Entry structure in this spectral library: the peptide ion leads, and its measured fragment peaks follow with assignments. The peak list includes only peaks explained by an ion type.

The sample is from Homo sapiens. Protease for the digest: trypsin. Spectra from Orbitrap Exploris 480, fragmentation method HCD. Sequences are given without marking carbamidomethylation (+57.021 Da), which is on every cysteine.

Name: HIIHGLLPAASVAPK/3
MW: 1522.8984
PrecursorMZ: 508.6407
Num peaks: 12
240.135 296 internal PAA
244.166 618 y2
251.151 391 b2
279.662 773 b5 2+
315.204 165 y3
336.204 760 b6 2+
370.719 602 y8 2+
497.275 191 internal PAASVA
572.346 204 y6
671.401 506 b6
740.433 999 y8
784.487 234 b7
Conf.: 99%